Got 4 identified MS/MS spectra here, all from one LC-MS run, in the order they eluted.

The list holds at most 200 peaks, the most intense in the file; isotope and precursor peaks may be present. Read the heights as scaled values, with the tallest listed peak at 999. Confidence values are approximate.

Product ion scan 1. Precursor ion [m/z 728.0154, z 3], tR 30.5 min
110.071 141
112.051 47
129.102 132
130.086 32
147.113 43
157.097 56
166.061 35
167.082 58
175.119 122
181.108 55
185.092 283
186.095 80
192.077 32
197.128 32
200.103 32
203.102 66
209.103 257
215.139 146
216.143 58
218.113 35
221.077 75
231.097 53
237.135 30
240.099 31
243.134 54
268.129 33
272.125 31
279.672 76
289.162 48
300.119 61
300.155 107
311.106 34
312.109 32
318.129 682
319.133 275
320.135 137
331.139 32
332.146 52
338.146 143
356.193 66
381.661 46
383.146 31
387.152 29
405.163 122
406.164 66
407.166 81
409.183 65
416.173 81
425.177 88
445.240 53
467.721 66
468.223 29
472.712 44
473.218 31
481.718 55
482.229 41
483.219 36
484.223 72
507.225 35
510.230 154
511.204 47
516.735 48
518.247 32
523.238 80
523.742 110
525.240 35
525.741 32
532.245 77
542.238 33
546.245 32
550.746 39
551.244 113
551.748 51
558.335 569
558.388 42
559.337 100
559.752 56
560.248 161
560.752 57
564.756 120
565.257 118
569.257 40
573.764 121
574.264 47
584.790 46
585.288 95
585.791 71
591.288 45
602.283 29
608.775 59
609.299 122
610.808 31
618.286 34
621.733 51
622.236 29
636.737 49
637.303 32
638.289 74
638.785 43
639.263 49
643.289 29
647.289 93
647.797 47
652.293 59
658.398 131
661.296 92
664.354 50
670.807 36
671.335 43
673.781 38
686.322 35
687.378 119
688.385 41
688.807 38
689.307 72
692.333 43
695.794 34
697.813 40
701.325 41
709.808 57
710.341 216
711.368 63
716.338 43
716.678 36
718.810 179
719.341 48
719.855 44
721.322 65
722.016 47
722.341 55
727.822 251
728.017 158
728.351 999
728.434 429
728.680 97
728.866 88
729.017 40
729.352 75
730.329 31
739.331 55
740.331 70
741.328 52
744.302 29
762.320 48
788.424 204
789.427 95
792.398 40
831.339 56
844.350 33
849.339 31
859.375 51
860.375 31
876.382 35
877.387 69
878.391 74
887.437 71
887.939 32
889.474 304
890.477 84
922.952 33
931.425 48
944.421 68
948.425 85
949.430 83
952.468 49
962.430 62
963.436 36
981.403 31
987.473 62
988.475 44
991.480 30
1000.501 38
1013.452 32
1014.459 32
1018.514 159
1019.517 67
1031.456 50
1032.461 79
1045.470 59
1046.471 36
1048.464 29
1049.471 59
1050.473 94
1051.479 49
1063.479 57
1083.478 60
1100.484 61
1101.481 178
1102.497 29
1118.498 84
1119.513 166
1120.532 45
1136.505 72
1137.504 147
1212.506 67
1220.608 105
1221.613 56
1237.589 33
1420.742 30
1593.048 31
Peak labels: y1+ = 175.119, y5+ = 558.335, y5++ = 279.672, y6+ = 687.378, y7+ = 788.424, y8+ = 889.474, y8++ = 445.240, y9+ = 1018.514, y11+ = 1220.608, y11++ = 610.808, y16++ = 887.437, y17++ = 922.952, y18++ = 987.473, b2+ = 209.103, b3+ = 338.146, b4+ = 409.183, b5+ = 546.245, b6++ = 331.139, b7+ = 762.320, b7++ = 381.661, b8++ = 425.177, b9+ = 962.430, b9++ = 481.718, b10+ = 1063.479, b10++ = 532.245, b12++ = 647.289, b13++ = 697.813, y9-H2O+ = 1000.501, b7-H2O+ = 744.302, b8-H2O+ = 831.339, b8-H2O++ = 416.173, b9-H2O+ = 944.421, b9-H2O++ = 472.712, b10-H2O+ = 1045.470, b10-H2O++ = 523.238, b11-H2O++ = 573.764, b12-H2O++ = 638.289, b13-H2O++ = 688.807, b14-H2O++ = 739.331, a2+ = 181.108, a5+ = 518.247, precursor-H2O+++ = 722.016, precursor-NH3+++ = 722.341, precursor+++ = 728.017, internal TTE = 332.146, Imm-H = 110.071, b9-H2O++ iso1 = 473.218, y5+ iso1 = 559.337, b11-H2O++ iso1 = 574.264, y6+ iso1 = 688.385, y7+ iso1 = 789.427, y16++ iso1 = 887.939, y8+ iso1 = 890.477, b9+ iso1 = 963.436, y9+ iso1 = 1019.517, b10-H2O+ iso1 = 1046.471, y11+ iso1 = 1221.613
Candidates:
* AHEAHDTSLTTETTEPGKTR [0.99]

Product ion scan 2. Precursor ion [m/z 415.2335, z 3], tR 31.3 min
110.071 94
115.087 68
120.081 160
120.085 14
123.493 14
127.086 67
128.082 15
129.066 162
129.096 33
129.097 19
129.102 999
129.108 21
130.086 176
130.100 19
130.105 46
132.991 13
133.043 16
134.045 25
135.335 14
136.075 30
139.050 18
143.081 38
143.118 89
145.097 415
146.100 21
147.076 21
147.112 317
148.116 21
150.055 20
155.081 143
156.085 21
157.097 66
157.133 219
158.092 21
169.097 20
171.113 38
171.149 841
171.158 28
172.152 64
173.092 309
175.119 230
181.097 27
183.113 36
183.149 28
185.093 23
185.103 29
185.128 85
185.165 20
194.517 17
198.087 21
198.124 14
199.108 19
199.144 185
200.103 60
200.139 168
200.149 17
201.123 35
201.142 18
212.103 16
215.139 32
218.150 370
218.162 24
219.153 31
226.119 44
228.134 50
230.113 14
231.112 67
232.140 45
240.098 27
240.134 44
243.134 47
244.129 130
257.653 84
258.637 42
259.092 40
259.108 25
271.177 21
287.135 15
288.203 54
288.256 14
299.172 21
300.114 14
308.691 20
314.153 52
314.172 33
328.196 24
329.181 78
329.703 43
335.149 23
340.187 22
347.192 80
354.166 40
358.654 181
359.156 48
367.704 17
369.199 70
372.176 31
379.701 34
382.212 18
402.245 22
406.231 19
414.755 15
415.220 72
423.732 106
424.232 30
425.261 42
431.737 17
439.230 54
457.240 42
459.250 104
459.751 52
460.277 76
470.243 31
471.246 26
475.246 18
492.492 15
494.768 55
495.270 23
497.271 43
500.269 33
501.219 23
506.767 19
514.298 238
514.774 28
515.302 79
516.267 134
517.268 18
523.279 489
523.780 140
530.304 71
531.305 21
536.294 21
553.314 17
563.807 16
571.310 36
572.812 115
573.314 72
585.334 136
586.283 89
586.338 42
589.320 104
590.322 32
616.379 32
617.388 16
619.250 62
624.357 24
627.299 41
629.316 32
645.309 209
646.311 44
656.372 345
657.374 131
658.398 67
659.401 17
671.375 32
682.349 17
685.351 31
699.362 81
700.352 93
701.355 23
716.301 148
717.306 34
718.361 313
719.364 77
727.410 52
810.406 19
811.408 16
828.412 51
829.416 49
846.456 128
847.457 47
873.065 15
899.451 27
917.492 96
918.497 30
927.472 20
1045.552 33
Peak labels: y1+ = 147.112, y2+ = 218.150, y3+ = 347.192, y4+ = 460.277, y5+ = 589.320, y6+ = 718.361, y7+ = 846.456, y7++ = 423.732, y8+ = 917.492, y8++ = 459.250, y9++ = 494.768, y10+ = 1045.552, y10++ = 523.279, y11++ = 572.812, y11+++ = 382.212, b2+ = 199.144, b7++ = 328.196, y1-H2O+ = 129.102, y1-NH3+ = 130.086, y2-H2O+ = 200.139, y2-NH3+ = 201.123, y3-H2O+ = 329.181, y5-H2O+ = 571.310, y6-H2O+ = 700.352, y11-H2O++ = 563.807, a2+ = 171.149, internal GAA = 200.103, internal VGA = 228.134, internal AAK = 271.177, internal VGAA = 299.172, internal IEA = 314.172, internal EEI-H2O = 354.166, internal EEI = 372.176, internal KEEI = 500.269, internal EEIE = 501.219, y1+ iso1 = 148.116, a2+ iso1 = 172.152, b2+ iso1 = 200.149, y2-H2O+ iso1 = 201.142, y2+ iso1 = 219.153, y7++ iso1 = 424.232, y8++ iso1 = 459.751, y9++ iso1 = 495.270, y10++ iso1 = 523.780, y11++ iso1 = 573.314, y5+ iso1 = 590.322, y6-H2O+ iso1 = 701.355, y6+ iso1 = 719.364, y7+ iso1 = 847.457, y8+ iso1 = 918.497
Candidates:
* VVGAAKEEIEAK [0.99]

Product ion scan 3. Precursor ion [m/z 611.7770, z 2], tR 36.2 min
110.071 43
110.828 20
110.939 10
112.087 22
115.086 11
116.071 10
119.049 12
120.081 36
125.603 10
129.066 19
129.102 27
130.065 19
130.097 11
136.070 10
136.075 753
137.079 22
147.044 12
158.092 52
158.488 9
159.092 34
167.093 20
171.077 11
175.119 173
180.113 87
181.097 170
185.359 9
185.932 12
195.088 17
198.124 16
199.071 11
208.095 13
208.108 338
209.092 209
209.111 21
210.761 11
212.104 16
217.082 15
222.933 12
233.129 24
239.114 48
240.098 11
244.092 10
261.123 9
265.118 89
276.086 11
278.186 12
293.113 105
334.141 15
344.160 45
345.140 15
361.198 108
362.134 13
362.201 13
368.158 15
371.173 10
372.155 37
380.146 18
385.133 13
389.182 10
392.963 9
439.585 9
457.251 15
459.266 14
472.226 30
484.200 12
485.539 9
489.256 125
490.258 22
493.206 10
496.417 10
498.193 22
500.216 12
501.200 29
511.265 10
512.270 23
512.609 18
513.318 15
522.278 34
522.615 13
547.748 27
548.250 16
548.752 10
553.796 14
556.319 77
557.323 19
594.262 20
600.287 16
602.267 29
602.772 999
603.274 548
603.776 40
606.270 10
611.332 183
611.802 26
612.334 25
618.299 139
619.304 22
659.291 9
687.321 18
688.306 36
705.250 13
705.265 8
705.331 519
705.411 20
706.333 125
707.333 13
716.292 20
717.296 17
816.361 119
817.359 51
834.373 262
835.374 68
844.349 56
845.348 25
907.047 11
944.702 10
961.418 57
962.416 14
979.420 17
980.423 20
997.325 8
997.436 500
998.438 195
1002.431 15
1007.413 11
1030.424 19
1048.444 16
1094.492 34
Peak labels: y1+ = 175.119, y2+ = 361.198, y3+ = 489.256, y4+ = 618.299, y5+ = 705.331, y6+ = 834.373, y7+ = 997.436, y8+ = 1094.492, y8++ = 547.748, b3+ = 389.182, b8+ = 1048.444, y1-NH3+ = 158.092, y3-NH3+ = 472.226, y4-H2O+ = 600.287, y5-H2O+ = 687.321, y5-NH3+ = 688.306, y5-H2O++ = 344.160, y6-H2O+ = 816.361, y7-H2O+ = 979.420, b2-H2O+ = 208.108, b2-NH3+ = 209.092, b3-H2O+ = 371.173, b3-NH3+ = 372.155, b4-H2O+ = 500.216, b4-NH3+ = 501.200, b6-H2O+ = 716.292, b7-H2O+ = 844.349, b8-H2O+ = 1030.424, a2+ = 198.124, precursor-H2O++ = 602.772, internal ES-H2O = 199.071, internal ES = 217.082, internal PY-CO = 233.129, internal PY = 261.123, internal YE-CO = 265.118, internal YE = 293.113, internal SEQ = 345.140, internal YES-H2O = 362.134, internal YES = 380.146, Imm-R-NH3 = 112.087, Imm-Y = 136.075, Imm-W = 159.092, Imm-Y iso1 = 137.079, b2-H2O+ iso1 = 209.111, y2+ iso1 = 362.201, y3+ iso1 = 490.258, y8++ iso1 = 548.250, y8++ iso2 = 548.752, precursor-H2O++ iso1 = 603.274, precursor-H2O++ iso2 = 603.776, y4+ iso1 = 619.304, y5+ iso1 = 706.333, y5+ iso2 = 707.333, b6-H2O+ iso1 = 717.296, y6-H2O+ iso1 = 817.359, y6+ iso1 = 835.374, b7-H2O+ iso1 = 845.348, y7-H2O+ iso1 = 980.423, y7+ iso1 = 998.438
Candidates:
* QPYESEQWR [0.99]

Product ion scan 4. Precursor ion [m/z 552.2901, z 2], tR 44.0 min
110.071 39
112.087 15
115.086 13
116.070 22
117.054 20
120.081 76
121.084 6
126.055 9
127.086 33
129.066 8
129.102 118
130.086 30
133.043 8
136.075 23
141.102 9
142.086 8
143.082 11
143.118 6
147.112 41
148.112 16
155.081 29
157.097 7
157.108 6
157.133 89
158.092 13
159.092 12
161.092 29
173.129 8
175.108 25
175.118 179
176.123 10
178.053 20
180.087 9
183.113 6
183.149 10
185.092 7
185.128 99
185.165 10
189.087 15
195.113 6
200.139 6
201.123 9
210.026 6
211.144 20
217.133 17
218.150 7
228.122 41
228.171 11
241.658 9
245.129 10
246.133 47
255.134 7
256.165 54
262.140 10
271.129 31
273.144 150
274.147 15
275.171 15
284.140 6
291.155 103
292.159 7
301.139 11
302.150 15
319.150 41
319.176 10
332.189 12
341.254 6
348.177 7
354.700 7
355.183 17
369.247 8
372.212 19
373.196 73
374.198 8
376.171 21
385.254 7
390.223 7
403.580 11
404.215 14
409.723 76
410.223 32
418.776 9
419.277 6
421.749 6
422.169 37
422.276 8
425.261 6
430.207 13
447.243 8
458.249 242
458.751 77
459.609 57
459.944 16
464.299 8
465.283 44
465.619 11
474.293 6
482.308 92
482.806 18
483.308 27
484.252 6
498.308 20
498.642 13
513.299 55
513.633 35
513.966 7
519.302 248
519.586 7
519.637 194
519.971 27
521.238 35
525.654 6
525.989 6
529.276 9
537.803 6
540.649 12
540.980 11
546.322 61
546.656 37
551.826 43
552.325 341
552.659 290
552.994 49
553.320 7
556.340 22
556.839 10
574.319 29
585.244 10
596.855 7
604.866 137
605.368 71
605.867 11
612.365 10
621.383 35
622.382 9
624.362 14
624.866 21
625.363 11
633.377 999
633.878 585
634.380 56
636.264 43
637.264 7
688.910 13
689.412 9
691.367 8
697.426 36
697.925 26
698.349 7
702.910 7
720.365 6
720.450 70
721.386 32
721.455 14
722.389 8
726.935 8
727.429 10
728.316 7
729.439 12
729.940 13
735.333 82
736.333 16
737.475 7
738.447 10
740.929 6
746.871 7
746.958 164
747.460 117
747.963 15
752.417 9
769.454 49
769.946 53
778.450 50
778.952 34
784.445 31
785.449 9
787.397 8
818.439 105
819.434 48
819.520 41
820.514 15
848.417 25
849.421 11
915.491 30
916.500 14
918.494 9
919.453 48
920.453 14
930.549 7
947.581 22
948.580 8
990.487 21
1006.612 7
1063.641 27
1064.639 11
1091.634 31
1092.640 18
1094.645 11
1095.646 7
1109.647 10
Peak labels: y1+ = 147.112, y2+ = 262.140, y3+ = 422.169, y4+ = 521.238, y5+ = 636.264, y6+ = 735.333, y7+ = 848.417, y8+ = 919.453, y9+ = 990.487, b2+ = 185.128, b3+ = 256.165, b4+ = 369.247, y1-H2O+ = 129.102, y1-NH3+ = 130.086, a2+ = 157.133, a3+ = 228.171, a4+ = 341.254, Imm-C(cam) = 133.043, y5+ iso1 = 637.264, y6+ iso1 = 736.333, y7+ iso1 = 849.421, y8+ iso1 = 920.453
Candidates:
* LAAIVDVC[Carbamidomethyl]DK [0.90]

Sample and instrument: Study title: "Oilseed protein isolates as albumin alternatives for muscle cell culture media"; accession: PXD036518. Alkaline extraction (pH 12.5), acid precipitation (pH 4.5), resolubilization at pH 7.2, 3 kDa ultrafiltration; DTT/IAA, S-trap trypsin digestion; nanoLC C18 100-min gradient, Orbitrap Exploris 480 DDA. Conditions of this sample: organism: Brassica napus; material: rapeseed protein isolate; extract: alkaline extraction, acid precipitation, soluble at pH 7.2, ultrafiltration 3 kDa. Digested with trypsin. How were the spectra acquired? On Orbitrap Exploris 480, using HCD.